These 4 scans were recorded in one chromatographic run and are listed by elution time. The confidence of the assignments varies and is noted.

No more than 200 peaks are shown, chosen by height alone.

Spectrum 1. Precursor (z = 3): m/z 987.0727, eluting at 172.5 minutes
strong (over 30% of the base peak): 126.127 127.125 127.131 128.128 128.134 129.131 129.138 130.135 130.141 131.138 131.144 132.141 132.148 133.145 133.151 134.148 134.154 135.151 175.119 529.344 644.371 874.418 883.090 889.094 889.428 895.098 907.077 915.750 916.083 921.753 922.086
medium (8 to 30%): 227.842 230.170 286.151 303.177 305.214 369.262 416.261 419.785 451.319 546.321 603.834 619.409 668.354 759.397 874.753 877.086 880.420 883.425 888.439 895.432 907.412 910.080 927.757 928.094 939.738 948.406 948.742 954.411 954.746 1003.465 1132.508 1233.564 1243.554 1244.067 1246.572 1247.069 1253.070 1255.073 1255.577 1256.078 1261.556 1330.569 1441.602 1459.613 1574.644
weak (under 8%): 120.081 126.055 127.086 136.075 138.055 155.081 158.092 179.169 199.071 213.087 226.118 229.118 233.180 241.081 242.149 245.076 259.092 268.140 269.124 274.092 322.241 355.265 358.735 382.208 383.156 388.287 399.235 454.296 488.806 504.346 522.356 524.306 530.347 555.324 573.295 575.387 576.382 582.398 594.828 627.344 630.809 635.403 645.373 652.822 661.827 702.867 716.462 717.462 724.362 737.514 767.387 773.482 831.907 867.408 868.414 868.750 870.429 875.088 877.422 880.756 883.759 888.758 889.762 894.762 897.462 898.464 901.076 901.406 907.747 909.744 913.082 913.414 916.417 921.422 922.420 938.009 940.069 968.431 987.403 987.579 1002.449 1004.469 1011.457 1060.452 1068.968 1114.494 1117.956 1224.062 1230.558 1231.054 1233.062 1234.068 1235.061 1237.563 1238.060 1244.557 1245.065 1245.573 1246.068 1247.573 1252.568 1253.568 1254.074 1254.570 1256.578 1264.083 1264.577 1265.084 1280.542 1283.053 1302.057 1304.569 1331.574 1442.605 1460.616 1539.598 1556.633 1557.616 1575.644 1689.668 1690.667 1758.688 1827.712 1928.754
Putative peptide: [+304.2071]-K[+304.2071]TS[+79.9663]S[+79.9663]DDES[+79.9663]EEDEDDLLQR
Match confidence: 98%
Close rivals: none found
Calculated mass: 2958.1955 Da | Intensity explained: 57% | Bonds covered: 12 of 17 | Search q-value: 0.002
Explained peaks:
175.12 → y1
303.18 → y2
416.26 → y3
529.34 → y4
644.37 → y5
759.40 → y6
888.44 → y7
1003.47 → y8
1132.51 → y9
1261.56 → y10
737.51 → b1
369.26 → b1^2+
419.79 → b2^2+
158.09 → y1-17
286.15 → y2-17
399.24 → y3-17
627.34 → y5-17
870.43 → y7-18
1114.49 → y9-18
1330.57 → y11-98
1459.61 → y12-98
1574.64 → y13-98
1689.67 → y14-98
454.30 → b3-98^2+
652.82 → b6-98^2+
954.41 → prec-98^3+
305.21 → whole tag
126.13 → tag reporter
127.13 → tag reporter
127.13 → tag reporter
128.13 → tag reporter
128.13 → tag reporter
129.13 → tag reporter
129.14 → tag reporter
130.14 → tag reporter
130.14 → tag reporter
131.14 → tag reporter
131.14 → tag reporter
132.14 → tag reporter
132.15 → tag reporter
133.15 → tag reporter
133.15 → tag reporter
134.15 → tag reporter
134.15 → tag reporter
135.15 → tag reporter
530.35 → y4 isotope
645.37 → y5 isotope
954.75 → prec-98^3+ isotope
1004.47 → y8 isotope
1331.57 → y11-98 isotope
1460.62 → y12-98 isotope
1575.64 → y13-98 isotope
1690.67 → y14-98 isotope

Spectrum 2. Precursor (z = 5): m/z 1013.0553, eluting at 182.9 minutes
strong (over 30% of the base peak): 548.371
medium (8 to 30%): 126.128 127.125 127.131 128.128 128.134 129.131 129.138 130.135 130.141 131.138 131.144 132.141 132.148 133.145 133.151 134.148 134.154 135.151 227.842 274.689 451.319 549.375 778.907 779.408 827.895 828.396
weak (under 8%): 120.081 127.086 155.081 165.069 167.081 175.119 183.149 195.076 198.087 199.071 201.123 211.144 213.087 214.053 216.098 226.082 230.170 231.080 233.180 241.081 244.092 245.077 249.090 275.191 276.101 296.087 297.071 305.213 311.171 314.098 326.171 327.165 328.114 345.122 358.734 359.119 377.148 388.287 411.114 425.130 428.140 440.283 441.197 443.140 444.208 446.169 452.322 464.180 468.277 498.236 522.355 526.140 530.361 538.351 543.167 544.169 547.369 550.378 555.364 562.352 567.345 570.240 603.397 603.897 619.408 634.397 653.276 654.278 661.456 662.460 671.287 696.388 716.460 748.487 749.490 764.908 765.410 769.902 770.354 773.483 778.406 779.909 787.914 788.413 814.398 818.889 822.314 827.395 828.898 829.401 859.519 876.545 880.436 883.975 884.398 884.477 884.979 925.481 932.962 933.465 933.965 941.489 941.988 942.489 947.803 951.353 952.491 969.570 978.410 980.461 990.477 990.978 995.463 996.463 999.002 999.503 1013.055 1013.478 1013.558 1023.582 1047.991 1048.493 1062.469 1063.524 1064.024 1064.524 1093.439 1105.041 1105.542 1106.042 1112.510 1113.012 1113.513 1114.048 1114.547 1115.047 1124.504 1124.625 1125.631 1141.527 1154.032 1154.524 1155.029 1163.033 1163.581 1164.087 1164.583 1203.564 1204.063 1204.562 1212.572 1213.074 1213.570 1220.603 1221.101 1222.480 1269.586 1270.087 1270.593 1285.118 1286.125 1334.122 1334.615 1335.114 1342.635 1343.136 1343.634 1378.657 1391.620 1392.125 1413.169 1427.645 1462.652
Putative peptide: [+304.2071]-YVES[+79.9663]DDEK[+304.2071]PLDDETVNEDAS[+79.9663]N[+0.9840]ENSENDITM[+15.9949]QSLPK[+304.2071] as its M+1 isotope
Match confidence: 25%
Close rivals: [+304.2071]-YVES[+79.9663]DDEK[+304.2071]PLDDETVNEDAS[+79.9663]NEN[+0.9840]SENDITM[+15.9949]QSLPK[+304.2071] as its M+1 isotope 25%; [+304.2071]-YVES[+79.9663]DDEK[+304.2071]PLDDETVNEDAS[+79.9663]NENSEN[+0.9840]DITM[+15.9949]QSLPK[+304.2071] as its M+1 isotope 25%; [+304.2071]-YVES[+79.9663]DDEK[+304.2071]PLDDETVNEDASNENS[+79.9663]ENDITM[+15.9949]QSLPK[+304.2071] as its M+2 isotope 10%
Explained peaks, taking the likeliest candidate:
451.32 → y1
548.37 → y2
274.69 → y2^2+
661.46 → y3
748.49 → y4
876.55 → y5
1023.58 → y6
1124.63 → y7
468.28 → b1
567.35 → b2
696.39 → b3
978.41 → b5
1093.44 → b6
1222.48 → b7
827.90 → b8^2+
932.96 → b10^2+
990.48 → b11^2+
1047.99 → b12^2+
1112.51 → b13^2+
1163.03 → b14^2+
1212.57 → b15^2+
1269.59 → b16^2+
1334.12 → b17^2+
1391.62 → b18^2+
530.36 → y2-18
859.52 → y5-17
765.41 → b4-98
880.44 → b5-98
995.46 → b6-98
1124.50 → b7-98
778.91 → b8-98^2+
818.89 → b8-18^2+
883.98 → b10-98^2+
941.49 → b11-98^2+
999.00 → b12-98^2+
1063.52 → b13-98^2+
1114.05 → b14-98^2+
1154.03 → b14-18^2+
1163.58 → b15-98^2+
1203.56 → b15-18^2+
1220.60 → b16-98^2+
1285.12 → b17-98^2+
1342.64 → b18-98^2+
440.28 → a1
183.15 → PL-28 internal
198.09 → QS-18 internal
201.12 → TV internal
211.14 → PL internal
216.10 → QS internal
226.08 → NE-18 internal
231.08 → TM[+15.9949]-18 internal
244.09 → NE internal
245.08 → DE internal
249.09 → TM[+15.9949] internal
276.10 → M[+15.9949]Q internal
326.17 → PLD internal
359.12 → NED internal
377.15 → TM[+15.9949]Q internal
441.20 → PLDD internal
444.21 → ETVN internal
464.18 → TM[+15.9949]QS internal
562.35 → EK[+304.2071] internal
570.24 → PLDDE internal
671.29 → PLDDET internal
305.21 → whole tag
126.13 → tag reporter
127.13 → tag reporter
127.13 → tag reporter
128.13 → tag reporter
128.13 → tag reporter
129.13 → tag reporter
129.14 → tag reporter
130.14 → tag reporter
130.14 → tag reporter
131.14 → tag reporter
131.14 → tag reporter
132.14 → tag reporter
132.15 → tag reporter
133.15 → tag reporter
133.15 → tag reporter
134.15 → tag reporter
134.15 → tag reporter
135.15 → tag reporter
275.19 → y2^2+ isotope
452.32 → y1 isotope
549.38 → y2 isotope
550.38 → y2 2nd isotope
662.46 → y3 isotope
749.49 → y4 isotope
779.41 → b8-98^2+ isotope
779.91 → b8-98^2+ 2nd isotope
828.40 → b8^2+ isotope
828.90 → b8^2+ 2nd isotope
829.40 → b8^2+ 3rd isotope
884.48 → b10-98^2+ isotope
884.98 → b10-98^2+ 2nd isotope
933.47 → b10^2+ isotope
933.97 → b10^2+ 2nd isotope
941.99 → b11-98^2+ isotope
942.49 → b11-98^2+ 2nd isotope
990.98 → b11^2+ isotope
996.46 → b6-98 isotope
999.50 → b12-98^2+ isotope
1048.49 → b12^2+ isotope
1064.02 → b13-98^2+ isotope
1064.52 → b13-98^2+ 2nd isotope
1113.01 → b13^2+ isotope
1113.51 → b13^2+ 2nd isotope
1114.55 → b14-98^2+ isotope
1115.05 → b14-98^2+ 2nd isotope
1125.63 → y7 isotope
1154.52 → b14-18^2+ isotope
1155.03 → b14-18^2+ 2nd isotope
1164.09 → b15-98^2+ isotope
1164.58 → b15-98^2+ 2nd isotope
1204.06 → b15-18^2+ isotope
1204.56 → b15-18^2+ 2nd isotope
1213.07 → b15^2+ isotope
1213.57 → b15^2+ 2nd isotope
1221.10 → b16-98^2+ isotope
1270.09 → b16^2+ isotope
1270.59 → b16^2+ 2nd isotope
1334.62 → b17^2+ isotope
1335.11 → b17^2+ 2nd isotope
1343.14 → b18-98^2+ isotope
1343.63 → b18-98^2+ 2nd isotope
1392.13 → b18^2+ isotope

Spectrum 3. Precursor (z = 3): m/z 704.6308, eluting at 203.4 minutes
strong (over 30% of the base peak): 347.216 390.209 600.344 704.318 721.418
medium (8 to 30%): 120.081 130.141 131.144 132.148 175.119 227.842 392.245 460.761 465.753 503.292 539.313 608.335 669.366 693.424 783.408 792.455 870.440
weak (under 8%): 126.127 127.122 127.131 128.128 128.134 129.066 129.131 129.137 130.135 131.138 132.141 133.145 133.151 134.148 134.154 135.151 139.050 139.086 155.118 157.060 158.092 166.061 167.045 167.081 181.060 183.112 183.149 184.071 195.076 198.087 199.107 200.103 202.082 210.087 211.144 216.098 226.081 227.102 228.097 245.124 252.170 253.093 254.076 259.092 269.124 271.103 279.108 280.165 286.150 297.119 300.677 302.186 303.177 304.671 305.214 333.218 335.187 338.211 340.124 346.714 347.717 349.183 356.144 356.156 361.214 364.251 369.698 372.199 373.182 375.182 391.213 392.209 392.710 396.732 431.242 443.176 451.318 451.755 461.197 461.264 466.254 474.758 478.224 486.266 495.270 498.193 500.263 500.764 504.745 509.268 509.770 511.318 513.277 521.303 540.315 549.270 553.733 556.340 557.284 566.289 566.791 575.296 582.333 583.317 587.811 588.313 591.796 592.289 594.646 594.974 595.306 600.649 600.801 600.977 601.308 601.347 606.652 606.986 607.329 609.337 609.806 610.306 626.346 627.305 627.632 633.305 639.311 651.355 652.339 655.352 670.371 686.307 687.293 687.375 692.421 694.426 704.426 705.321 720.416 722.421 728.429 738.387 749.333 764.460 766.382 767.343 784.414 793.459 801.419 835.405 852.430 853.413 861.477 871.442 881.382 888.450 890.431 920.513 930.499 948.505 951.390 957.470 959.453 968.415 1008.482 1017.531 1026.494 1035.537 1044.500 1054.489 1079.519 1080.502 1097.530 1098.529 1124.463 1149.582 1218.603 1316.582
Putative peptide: [+304.2071]-SFS[+79.9663]LAS[+79.9663]SSNS[+79.9663]PISQR
Match confidence: 90%
Close rivals: [+304.2071]-SFS[+79.9663]LASS[+79.9663]SNS[+79.9663]PISQR 5%
These differ only in where the modification sits.
Calculated mass: 2110.8699 Da | Intensity explained: 49% | Bonds covered: 11 of 14 | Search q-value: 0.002
Explained peaks, taking the likeliest candidate:
175.12 → y1
303.18 → y2
390.21 → y3
503.29 → y4
600.34 → y5
300.68 → y5^2+
767.34 → y6
881.38 → y7
968.42 → y8
392.25 → b1
539.31 → b2
890.43 → b5
158.09 → y1-17
286.15 → y2-17
372.20 → y3-18
373.18 → y3-17
486.27 → y4-17
582.33 → y5-18
583.32 → y5-17
669.37 → y6-98
749.33 → y6-18
335.19 → y6-98^2+
783.41 → y7-98
392.21 → y7-98^2+
870.44 → y8-98
951.39 → y8-17
957.47 → y9-98
1124.46 → y10-98
521.30 → b2-18
608.34 → b3-98
721.42 → b4-98
792.46 → b5-98
959.45 → b6-98
364.25 → a1
511.32 → a2
183.15 → PI-28 internal
184.07 → SN-18 internal
198.09 → SQ-18 internal
202.08 → SN internal
211.14 → PI internal
216.10 → SQ internal
120.08 → immonium F
305.21 → whole tag
126.13 → tag reporter
127.12 → tag reporter
127.13 → tag reporter
128.13 → tag reporter
128.13 → tag reporter
129.13 → tag reporter
129.14 → tag reporter
130.14 → tag reporter
130.14 → tag reporter
131.14 → tag reporter
131.14 → tag reporter
132.14 → tag reporter
132.15 → tag reporter
133.15 → tag reporter
133.15 → tag reporter
134.15 → tag reporter
134.15 → tag reporter
135.15 → tag reporter
391.21 → y3 isotope
392.71 → y7-98^2+ isotope
540.32 → b2 isotope
609.34 → b3-98 isotope
670.37 → y6-98 isotope
722.42 → b4-98 isotope
784.41 → y7-98 isotope
793.46 → b5-98 isotope
871.44 → y8-98 isotope

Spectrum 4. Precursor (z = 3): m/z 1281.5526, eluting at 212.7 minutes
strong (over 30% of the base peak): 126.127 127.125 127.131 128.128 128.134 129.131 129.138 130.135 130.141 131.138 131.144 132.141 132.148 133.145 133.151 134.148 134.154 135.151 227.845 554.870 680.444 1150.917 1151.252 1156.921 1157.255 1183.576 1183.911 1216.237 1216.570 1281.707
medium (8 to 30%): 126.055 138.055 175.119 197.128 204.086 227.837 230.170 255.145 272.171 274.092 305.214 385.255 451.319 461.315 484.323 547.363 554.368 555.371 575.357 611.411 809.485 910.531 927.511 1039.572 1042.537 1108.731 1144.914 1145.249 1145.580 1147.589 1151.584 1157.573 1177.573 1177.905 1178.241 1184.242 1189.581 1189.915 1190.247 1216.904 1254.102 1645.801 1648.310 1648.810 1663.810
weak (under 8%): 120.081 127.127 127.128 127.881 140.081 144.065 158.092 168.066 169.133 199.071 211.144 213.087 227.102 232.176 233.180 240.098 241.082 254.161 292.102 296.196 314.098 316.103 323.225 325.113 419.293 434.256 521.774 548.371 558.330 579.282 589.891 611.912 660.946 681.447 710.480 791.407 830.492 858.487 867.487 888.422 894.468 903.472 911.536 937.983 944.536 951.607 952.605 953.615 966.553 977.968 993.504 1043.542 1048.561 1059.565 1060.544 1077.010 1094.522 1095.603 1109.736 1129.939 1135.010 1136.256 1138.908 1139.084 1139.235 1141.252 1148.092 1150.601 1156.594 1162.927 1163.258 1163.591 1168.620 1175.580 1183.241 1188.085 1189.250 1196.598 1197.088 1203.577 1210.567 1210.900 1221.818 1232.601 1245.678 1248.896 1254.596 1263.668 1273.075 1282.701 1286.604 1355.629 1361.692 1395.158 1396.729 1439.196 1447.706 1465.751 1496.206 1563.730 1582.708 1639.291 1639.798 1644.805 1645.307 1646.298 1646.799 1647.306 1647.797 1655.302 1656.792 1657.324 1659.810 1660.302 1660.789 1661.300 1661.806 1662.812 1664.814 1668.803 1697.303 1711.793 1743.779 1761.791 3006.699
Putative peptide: [+304.2071]-RNPWS[+79.9663]DDES[+79.9663]K[+304.2071]S[+79.9663]ES[+79.9663]DLEETEPVVIPR
Match confidence: 55%
Close rivals: none found
Explained peaks:
175.12 → y1
272.17 → y2
385.26 → y3
484.32 → y4
680.44 → y6
809.49 → y7
910.53 → y8
1039.57 → y9
1168.62 → y10
1396.73 → y12
1563.73 → y13
461.32 → b1
575.36 → b2
858.49 → b4
158.09 → y1-17
254.16 → y2-18
255.15 → y2-17
1150.60 → y10-18
1465.75 → y13-98
1761.79 → y15-98
558.33 → b2-17
927.51 → b5-98
1042.54 → b6-98
521.77 → b6-98^2+
1157.57 → b7-98
579.28 → b7-98^2+
1286.60 → b8-98
547.36 → a2
830.49 → a4
1248.90 → prec-98^3+
296.20 → PVV internal
305.21 → whole tag
126.13 → tag reporter
127.13 → tag reporter
127.13 → tag reporter
127.13 → tag reporter
127.13 → tag reporter
128.13 → tag reporter
128.13 → tag reporter
129.13 → tag reporter
129.14 → tag reporter
130.14 → tag reporter
130.14 → tag reporter
131.14 → tag reporter
131.14 → tag reporter
132.14 → tag reporter
132.15 → tag reporter
133.15 → tag reporter
133.15 → tag reporter
134.15 → tag reporter
134.15 → tag reporter
135.15 → tag reporter
548.37 → a2 isotope
681.45 → y6 isotope
911.54 → y8 isotope
1043.54 → b6-98 isotope

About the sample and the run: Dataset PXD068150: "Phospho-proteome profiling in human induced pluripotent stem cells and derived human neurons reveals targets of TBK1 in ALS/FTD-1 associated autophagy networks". The analysed material came from Homo sapiens. Sample details: method: TMTpro 18-plex, Orbitrap HCD MS2. Proteins were proteolysed with trypsin. The peptide ions were fragmented by HCD.